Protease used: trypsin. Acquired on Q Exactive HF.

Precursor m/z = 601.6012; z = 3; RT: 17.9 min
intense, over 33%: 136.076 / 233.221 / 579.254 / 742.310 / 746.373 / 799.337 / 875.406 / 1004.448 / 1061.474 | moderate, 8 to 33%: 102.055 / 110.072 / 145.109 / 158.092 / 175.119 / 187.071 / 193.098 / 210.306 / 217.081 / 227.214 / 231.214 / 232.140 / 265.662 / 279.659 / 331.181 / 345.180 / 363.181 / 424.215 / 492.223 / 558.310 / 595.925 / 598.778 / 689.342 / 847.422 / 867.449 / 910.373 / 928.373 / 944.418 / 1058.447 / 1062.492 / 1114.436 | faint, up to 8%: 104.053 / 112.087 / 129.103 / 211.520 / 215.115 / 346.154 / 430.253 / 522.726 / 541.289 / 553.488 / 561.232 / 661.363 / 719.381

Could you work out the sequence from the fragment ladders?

The neutral mass is 1801.782 Da for the 3+ precursor at m/z 601.6012.

y series read C-terminus first; origin at water plus a proton (19.018):
y1 175.119: +156.101 = R
y2 232.140: +57.021 = G
y3 363.181: +131.041 = M
y4 492.223: +129.042 = E
y5 579.254: +87.031 = S
y6 742.310: +163.056 = Y
y7 799.337: +57.027 = G
y8 928.373: +129.036 = E
y ion 1114.436: +186.063 = a mass that would fit W, or A + D, or E + G
Step from the final y ion to the whole peptide (MH+): 688.35 = a stretch of undetermined residues

b ions, from the N-terminus, starting at a proton (1.007):
b2 430.253: +429.246 = a mass that would fit E + R, or V + W, after taking off the terminal +144.10
b3 558.310: +128.057 = Q
b4 689.342: +131.032 = M
b5 746.373: +57.031 = G
b6 875.406: +129.033 = E
b7 1004.448: +129.042 = E
b8 1061.474: +57.026 = G

That gives [gap 429.246]QMGEEGYSEMGR; these steps do not settle the rest.

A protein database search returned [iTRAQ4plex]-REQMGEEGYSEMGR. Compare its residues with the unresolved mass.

Gap 429.246 -> [iTRAQ4plex]-RE (429.246)
Whole peptide: calculated 1801.785 Da, measured 1801.782.

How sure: very strong, 99%
Explained peaks: y1 +R at 175.119 | y2 +G at 232.140 | y3 +M at 363.181 | y4 +E at 492.223 | y5 +S at 579.254 | y6 +Y at 742.310 | y7 +G at 799.337 | y8 +E at 928.373 | y10 +GE at 1114.436 | b2 +[iTRAQ4plex]-RE at 430.253 | b3 +Q at 558.310 | b3++ at 279.659 | b4 +M at 689.342 | b4++ at 345.180 | b5 +G at 746.373 | b6 +E at 875.406 | b7 +E at 1004.448 | b8 +G at 1061.474 | y1-NH3 at 158.092 | y2-NH3 at 215.115 | y3-NH3 at 346.154 | y8-H2O at 910.373 | b3-NH3 at 541.289 | b8-NH3++ at 522.726 | a6 at 847.422 | p-NH3+++ at 595.925 | int(GE) at 187.071 | int(SE) at 217.081 | imm(E) at 102.055 | imm(M) at 104.053 | imm(R-NH3) at 112.087 | imm(Y) at 136.076 | cleaved tag at 145.109